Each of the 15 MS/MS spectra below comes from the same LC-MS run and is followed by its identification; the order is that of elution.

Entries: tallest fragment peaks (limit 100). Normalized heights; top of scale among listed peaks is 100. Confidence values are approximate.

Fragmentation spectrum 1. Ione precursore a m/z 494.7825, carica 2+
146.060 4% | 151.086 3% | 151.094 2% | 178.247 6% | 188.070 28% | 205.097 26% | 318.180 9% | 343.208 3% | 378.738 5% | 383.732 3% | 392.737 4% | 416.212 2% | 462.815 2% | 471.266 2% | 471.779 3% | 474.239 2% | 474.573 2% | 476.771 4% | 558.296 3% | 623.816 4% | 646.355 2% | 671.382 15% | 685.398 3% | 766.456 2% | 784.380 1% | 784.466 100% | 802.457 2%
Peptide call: VSRAGSLLW - secure
Modified residues: none
Matched intensity: 71%
Source protein: SUN domain-containing protein 2 (SUN2, Q9UH99)
Location: 159-167
Assigned peaks: 205.097 y1+ | 318.180 y2+ | 343.208 b3+ | 383.732 b8-H2O++ | 392.737 b8++ | 471.266 b5+ | 558.296 b6+ | 646.355 y6+ | 671.382 b7+ | 766.456 b8-H2O+ | 784.466 b8+ | 802.457 y7+

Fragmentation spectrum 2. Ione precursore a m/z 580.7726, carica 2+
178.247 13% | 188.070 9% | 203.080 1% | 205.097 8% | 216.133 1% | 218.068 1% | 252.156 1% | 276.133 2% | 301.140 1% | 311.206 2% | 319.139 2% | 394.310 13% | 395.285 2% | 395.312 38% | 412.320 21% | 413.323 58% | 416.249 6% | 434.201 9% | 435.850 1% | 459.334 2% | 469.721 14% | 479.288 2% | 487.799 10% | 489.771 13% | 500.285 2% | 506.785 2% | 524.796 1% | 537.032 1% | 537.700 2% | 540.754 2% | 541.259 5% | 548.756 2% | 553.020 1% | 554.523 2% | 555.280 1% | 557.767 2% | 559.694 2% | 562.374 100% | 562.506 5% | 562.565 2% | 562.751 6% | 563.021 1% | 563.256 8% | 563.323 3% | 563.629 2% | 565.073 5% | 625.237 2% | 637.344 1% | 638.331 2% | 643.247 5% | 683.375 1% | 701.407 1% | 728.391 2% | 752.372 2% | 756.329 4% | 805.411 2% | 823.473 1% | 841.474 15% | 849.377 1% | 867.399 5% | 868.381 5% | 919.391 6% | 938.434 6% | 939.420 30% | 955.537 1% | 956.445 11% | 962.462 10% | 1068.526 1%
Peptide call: QLYLHDDAW - secure
Modified residues: none
Matched intensity: 23%
Source protein: DNA methyltransferase 1-associated protein 1 (DMAP1, Q9NPF5)
Location: 144-152
Assigned peaks: 205.097 y1+ | 276.133 y2+ | 434.201 b7-H2O++ | 469.721 b8-H2O++ | 500.285 b4-H2O+ | 625.237 y5-H2O+ | 637.344 b5-H2O+ | 638.331 b5-NH3+ | 643.247 y5+ | 752.372 b6-H2O+ | 756.329 y6+ | 867.399 b7-H2O+ | 868.381 b7-NH3+ | 919.391 y7+ | 938.434 b8-H2O+ | 939.420 b8-NH3+ | 956.445 b8+

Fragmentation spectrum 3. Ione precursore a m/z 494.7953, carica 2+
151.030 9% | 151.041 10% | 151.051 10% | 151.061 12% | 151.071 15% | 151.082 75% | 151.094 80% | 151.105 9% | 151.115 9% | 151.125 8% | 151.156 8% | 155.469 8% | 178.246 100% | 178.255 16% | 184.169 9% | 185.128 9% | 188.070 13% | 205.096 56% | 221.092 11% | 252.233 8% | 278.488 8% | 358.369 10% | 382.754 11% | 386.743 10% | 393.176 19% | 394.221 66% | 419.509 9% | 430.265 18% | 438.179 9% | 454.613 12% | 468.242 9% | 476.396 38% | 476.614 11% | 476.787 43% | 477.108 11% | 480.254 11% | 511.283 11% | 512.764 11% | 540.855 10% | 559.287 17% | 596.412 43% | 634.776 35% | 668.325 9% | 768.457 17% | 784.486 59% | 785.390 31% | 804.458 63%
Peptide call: LAGKILSTW - probable
Modified residues: none
Matched intensity: 29%
Source protein: Glycerol-3-phosphate acyltransferase 3 (GPAT3, Q53EU6)
Location: 6-14
Assigned peaks: 185.128 b2+ | 205.096 y1+ | 393.176 y3+ | 394.221 y7-NH3++ | 596.412 b6+ | 784.486 b8+ | 804.458 y7+

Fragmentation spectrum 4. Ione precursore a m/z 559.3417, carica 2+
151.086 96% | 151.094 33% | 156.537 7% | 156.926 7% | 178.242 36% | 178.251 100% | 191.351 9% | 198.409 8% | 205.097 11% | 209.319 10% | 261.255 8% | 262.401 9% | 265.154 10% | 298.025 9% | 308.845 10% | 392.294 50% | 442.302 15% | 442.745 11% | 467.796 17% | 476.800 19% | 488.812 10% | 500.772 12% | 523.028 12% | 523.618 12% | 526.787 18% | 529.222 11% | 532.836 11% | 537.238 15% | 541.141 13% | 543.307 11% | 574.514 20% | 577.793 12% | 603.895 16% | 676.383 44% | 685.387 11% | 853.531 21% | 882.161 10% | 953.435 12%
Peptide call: KTIVPWKVF - probable
Modified residues: none
Matched intensity: 17%
Source protein: E3 ubiquitin-protein ligase CBL-B (CBLB, Q13191)
Location: 189-197
Assigned peaks: 265.154 y2+ | 442.302 b4+ | 467.796 b8-H2O++ | 476.800 b8++ | 676.383 y5+ | 853.531 b7+

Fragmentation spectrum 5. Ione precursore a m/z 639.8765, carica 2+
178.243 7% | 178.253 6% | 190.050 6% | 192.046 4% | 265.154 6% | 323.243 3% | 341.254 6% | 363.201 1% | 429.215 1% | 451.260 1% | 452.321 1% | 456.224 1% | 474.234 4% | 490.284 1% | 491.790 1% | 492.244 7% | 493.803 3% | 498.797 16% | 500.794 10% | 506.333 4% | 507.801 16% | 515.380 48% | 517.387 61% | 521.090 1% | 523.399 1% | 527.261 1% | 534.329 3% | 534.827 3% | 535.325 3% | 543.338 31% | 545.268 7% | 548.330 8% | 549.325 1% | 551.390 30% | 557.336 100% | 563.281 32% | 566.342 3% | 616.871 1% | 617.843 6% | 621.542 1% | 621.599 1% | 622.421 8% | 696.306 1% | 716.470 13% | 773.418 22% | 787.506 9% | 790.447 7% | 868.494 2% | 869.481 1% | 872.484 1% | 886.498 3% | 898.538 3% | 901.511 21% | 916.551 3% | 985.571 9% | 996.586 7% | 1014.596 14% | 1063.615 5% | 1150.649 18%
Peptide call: KSFEAPIKLVF - secure
Modified residues: none
Matched intensity: 59%
Source protein: Signal peptide peptidase (HM13, Q8TCT9)
Location: 234-244
Assigned peaks: 265.154 y2+ | 341.254 int(KLV) | 363.201 b3+ | 451.260 b8++ | 452.321 int(PIKL) | 474.234 b4-H2O+ | 492.244 b4+ | 498.797 b9-H2O++ | 506.333 y4+ | 507.801 b9++ | 545.268 b5-H2O+ | 548.330 b10-H2O++ | 551.390 int(PIKLV) | 557.336 b10++ | 563.281 b5+ | 716.470 y6+ | 773.418 b7+ | 787.506 y7+ | 898.538 y8-H2O+ | 901.511 b8+ | 916.551 y8+ | 996.586 b9-H2O+ | 1014.596 b9+ | 1063.615 y9+ | 1150.649 y10+

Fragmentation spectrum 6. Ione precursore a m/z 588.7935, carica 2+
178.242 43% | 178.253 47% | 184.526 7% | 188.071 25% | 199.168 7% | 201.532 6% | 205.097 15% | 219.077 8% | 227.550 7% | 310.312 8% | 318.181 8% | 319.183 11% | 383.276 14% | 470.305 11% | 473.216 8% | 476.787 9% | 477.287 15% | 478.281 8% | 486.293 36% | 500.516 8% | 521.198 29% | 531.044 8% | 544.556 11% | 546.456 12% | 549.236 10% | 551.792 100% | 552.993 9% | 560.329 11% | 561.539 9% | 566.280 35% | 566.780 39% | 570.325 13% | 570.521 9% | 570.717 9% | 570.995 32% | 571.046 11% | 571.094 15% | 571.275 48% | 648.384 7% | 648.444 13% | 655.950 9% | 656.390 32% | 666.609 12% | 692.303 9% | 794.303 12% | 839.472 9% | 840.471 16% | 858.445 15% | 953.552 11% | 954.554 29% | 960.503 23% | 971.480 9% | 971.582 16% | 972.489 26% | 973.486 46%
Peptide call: RLLSWSDNW - secure
Modified residues: none
Matched intensity: 15%
Source protein: 5'(3')-deoxyribonucleotidase, cytosolic type (NT5C, Q8TCD5)
Location: 179-187
Assigned peaks: 205.097 y1+ | 383.276 b3+ | 470.305 b4+ | 521.198 y4+ | 656.390 b5+ | 794.303 y6+ | 858.445 b7+ | 972.489 b8+

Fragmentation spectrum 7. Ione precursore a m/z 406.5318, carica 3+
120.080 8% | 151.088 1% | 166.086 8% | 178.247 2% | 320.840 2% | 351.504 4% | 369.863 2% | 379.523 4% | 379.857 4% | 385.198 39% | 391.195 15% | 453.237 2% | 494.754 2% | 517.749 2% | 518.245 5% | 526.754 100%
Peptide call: KTFPFHFM[Oxidation]F - probable
Modified residues: oxidation on M8
Matched intensity: 82%
Source protein: Guanylate cyclase soluble subunit alpha-1 (GUCY1A1, Q02108)
Location: 284-292
Assigned peaks: 120.080 imm. F | 166.086 y1+ | 385.198 parent-CH4SO+++ | 453.237 b7++ | 517.749 b8-H2O++ | 518.245 b8-NH3++ | 526.754 b8++

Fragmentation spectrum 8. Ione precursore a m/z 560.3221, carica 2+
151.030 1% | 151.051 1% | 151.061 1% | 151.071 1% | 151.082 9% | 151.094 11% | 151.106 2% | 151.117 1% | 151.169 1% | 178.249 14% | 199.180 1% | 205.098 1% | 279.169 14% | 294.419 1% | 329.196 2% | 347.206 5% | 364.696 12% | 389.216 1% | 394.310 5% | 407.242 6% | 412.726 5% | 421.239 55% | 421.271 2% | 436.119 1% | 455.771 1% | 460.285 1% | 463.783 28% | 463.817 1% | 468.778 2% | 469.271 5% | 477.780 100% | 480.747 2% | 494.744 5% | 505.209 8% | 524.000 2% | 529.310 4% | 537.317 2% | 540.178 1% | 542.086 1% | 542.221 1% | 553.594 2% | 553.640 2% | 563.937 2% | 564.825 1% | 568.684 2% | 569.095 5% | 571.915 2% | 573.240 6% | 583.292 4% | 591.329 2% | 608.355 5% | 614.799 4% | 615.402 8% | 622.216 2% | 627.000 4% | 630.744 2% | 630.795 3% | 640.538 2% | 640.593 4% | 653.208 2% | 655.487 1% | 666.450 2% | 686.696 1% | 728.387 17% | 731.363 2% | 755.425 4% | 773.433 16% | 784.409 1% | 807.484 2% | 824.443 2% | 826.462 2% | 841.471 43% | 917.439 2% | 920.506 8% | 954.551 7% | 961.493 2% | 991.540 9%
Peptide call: KAFPFHIIF - secure
Modified residues: none
Matched intensity: 62%
Source protein: Guanylate cyclase soluble subunit beta-1 (GUCY1B1, Q02153)
Location: 215-223
Assigned peaks: 279.169 y2+ | 329.196 b3-H2O+ | 347.206 b3+ | 364.696 b6++ | 412.726 b7-NH3++ | 421.239 b7++ | 468.778 b8-H2O++ | 469.271 b8-NH3++ | 477.780 b8++ | 529.310 y4+ | 591.329 b5+ | 608.355 int(PFHII) | 728.387 b6+ | 773.433 y6+ | 824.443 b7-NH3+ | 841.471 b7+ | 920.506 y7+ | 954.551 b8+ | 991.540 y8+

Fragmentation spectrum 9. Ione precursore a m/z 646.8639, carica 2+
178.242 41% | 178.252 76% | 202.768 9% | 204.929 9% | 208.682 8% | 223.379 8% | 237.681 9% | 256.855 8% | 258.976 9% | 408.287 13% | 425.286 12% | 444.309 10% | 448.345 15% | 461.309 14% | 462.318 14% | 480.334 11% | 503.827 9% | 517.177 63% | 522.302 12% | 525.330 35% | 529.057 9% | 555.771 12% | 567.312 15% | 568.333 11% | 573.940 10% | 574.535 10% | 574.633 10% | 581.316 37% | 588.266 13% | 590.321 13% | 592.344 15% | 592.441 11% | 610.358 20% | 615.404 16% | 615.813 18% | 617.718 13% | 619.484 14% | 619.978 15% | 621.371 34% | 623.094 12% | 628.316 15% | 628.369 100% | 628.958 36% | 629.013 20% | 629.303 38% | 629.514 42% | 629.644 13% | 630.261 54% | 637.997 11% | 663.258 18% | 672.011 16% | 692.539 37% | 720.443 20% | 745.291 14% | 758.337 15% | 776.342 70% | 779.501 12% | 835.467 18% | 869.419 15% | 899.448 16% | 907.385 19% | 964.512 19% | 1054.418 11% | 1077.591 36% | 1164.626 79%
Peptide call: KSLEDVVRAYL - secure
Modified residues: none
Matched intensity: 18%
Source protein: Eukaryotic translation initiation factor 3 subunit A (EIF3A, Q14152)
Location: 84-94
Assigned peaks: 522.302 y4+ | 581.316 b10++ | 621.371 y5+ | 720.443 y6+ | 835.467 y7+ | 964.512 y8+ | 1077.591 y9+ | 1164.626 y10+
Likely interfering peptide: PTDYADIMM[Oxidation]GY, 2+, precursor 646.76. Ions: 517.177 y4+ | 630.261 y5+ | 663.258 b6+ | 745.291 y6+ | 776.342 b7+ | 907.385 b8+ | 1054.418 b9+

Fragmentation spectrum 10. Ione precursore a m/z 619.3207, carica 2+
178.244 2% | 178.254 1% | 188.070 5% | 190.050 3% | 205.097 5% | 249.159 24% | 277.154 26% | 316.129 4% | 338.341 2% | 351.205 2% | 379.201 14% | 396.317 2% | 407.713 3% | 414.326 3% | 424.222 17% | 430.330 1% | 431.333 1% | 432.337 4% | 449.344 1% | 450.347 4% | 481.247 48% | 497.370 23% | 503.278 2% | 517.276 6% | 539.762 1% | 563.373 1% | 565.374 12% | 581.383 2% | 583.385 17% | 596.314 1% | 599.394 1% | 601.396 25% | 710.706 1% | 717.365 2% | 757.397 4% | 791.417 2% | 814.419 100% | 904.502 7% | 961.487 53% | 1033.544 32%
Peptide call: YLFPNRLEW - secure
Modified residues: none
Matched intensity: 71%
Assigned peaks: 205.097 y1+ | 249.159 a2+ | 277.154 b2+ | 316.129 y2-H2O+ | 407.713 y6++ | 424.222 b3+ | 481.247 y7++ | 517.276 b8++ | 717.365 y5+ | 791.417 b6+ | 814.419 y6+ | 904.502 b7+ | 961.487 y7+ | 1033.544 b8+

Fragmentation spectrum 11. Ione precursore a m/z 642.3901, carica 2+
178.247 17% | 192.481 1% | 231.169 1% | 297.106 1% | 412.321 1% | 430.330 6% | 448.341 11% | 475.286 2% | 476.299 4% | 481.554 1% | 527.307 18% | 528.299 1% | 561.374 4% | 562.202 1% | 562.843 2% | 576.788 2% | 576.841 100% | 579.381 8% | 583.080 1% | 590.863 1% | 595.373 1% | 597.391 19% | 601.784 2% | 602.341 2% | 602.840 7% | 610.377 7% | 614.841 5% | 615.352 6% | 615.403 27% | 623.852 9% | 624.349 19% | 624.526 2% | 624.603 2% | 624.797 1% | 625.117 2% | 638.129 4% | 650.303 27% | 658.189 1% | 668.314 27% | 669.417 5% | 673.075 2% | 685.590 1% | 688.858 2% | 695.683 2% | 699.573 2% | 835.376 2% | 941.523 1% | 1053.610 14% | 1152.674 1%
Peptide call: RVYPVPDLLVI - probable
Modified residues: none
Matched intensity: 36%
Source protein: DNA polymerase epsilon subunit 2 (POLE2, P56282)
Location: 470-480
Assigned peaks: 231.169 y2+ | 527.307 b9++ | 576.841 b10++ | 669.417 y6+ | 1053.610 b9+ | 1152.674 b10+

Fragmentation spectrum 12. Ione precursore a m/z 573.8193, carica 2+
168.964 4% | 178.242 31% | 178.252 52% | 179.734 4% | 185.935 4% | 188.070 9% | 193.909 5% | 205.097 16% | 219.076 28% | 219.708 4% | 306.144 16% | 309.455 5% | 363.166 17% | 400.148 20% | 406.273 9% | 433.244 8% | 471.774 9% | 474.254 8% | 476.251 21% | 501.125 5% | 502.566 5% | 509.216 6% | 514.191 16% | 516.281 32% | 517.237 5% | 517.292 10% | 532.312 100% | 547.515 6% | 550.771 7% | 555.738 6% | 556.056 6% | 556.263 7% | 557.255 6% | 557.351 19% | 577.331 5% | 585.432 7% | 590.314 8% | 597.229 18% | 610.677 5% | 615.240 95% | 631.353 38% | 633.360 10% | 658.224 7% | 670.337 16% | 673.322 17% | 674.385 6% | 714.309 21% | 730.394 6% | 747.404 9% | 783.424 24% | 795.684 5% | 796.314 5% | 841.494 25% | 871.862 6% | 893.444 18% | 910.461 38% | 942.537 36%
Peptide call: RVFDLPLTW - probable
Modified residues: none
Matched intensity: 18%
Source protein: Mitoguardin 1 (MIGA1, Q8NAN2)
Location: 51-59
Assigned peaks: 205.097 y1+ | 306.144 y2+ | 471.774 b8++ | 516.281 y4+ | 631.353 b5+ | 841.494 b7+ | 942.537 b8+
Likely interfering peptide: TSAPEALLASW, 2+, precursor 573.30. Ions: 363.166 y3+ | 476.251 y4+ | 557.255 b6+ | 670.337 b7+ | 783.424 b8+

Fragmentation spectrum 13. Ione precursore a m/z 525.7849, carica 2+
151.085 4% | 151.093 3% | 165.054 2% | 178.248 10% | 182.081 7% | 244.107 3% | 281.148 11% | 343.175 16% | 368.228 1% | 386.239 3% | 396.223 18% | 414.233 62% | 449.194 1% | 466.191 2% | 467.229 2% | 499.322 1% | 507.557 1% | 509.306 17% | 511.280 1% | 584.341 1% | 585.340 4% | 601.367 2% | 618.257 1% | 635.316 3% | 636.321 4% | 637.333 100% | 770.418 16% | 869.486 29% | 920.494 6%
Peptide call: ATAGIIGWVY - probable
Modified residues: none
Matched intensity: 86%
Source protein: Complex I assembly factor TIMMDC1, mitochondrial (TIMMDC1, Q9NPL8)
Location: 82-91
Assigned peaks: 182.081 y1+ | 244.107 int(GW) | 281.148 y2+ | 343.175 int(GWV) | 386.239 a5+ | 396.223 b5-H2O+ | 414.233 b5+ | 467.229 y3+ | 509.306 b6-H2O+ | 584.341 b7+ | 637.333 y5+ | 770.418 b8+ | 869.486 b9+

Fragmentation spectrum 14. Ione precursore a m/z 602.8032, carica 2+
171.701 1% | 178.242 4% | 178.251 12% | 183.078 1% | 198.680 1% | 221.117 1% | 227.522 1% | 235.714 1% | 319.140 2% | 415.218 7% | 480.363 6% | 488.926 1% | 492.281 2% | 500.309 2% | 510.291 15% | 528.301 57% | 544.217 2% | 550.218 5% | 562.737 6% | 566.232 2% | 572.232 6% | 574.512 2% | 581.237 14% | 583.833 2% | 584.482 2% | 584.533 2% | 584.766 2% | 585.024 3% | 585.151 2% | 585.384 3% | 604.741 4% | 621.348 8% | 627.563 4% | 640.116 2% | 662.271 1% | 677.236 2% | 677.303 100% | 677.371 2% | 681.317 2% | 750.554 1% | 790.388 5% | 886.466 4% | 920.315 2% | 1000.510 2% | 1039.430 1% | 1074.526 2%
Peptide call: ATIEIPNFNW - probable
Modified residues: none
Matched intensity: 63%
Source protein: Dual specificity protein phosphatase 14 (DUSP14, O95147)
Location: 59-68
Assigned peaks: 319.140 y2+ | 415.218 b4+ | 500.309 a5+ | 510.291 b5-H2O+ | 528.301 b5+ | 677.303 y5+ | 790.388 y6+ | 886.466 b8+ | 1000.510 b9+

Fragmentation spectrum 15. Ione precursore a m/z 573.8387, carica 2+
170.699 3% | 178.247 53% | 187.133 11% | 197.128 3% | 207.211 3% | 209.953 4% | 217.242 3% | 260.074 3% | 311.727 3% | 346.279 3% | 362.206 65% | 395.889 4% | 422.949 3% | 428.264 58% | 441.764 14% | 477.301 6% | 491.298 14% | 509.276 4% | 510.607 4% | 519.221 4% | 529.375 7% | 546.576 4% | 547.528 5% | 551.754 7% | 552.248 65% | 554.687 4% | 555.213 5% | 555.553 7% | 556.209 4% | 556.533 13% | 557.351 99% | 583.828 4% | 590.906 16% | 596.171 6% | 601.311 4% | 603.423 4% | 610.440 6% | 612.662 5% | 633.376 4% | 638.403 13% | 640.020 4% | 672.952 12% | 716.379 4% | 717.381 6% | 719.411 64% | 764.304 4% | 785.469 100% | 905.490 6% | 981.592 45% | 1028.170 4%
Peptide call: KIWPLFPVF - secure
Modified residues: none
Matched intensity: 48%
Source protein: DCN1-like protein 4 (DCUN1D4, Q92564)
Location: 227-235
Assigned peaks: 197.128 int(PV) | 362.206 y3+ | 428.264 b3+ | 441.764 b7++ | 491.298 b8++ | 509.276 y4+ | 638.403 b5+ | 719.411 y6+ | 785.469 b6+ | 905.490 y7+ | 981.592 b8+

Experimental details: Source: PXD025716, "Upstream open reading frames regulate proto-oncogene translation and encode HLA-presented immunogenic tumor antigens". Sample organism: Homo sapiens. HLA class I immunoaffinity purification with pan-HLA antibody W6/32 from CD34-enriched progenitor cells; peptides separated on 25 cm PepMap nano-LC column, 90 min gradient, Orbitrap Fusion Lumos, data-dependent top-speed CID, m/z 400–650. The sample: material: CD34-enriched hematopoietic progenitor cells from mobilized blood; clinical group: benign (no hematological malignancy); extract: HLA class I peptides (W6/32 immunoaffinity); method: nano-LC-MS/MS, Orbitrap Fusion Lumos, CID, positive. No protease step here; the peptides were measured undigested. The spectra were recorded with CID fragmentation.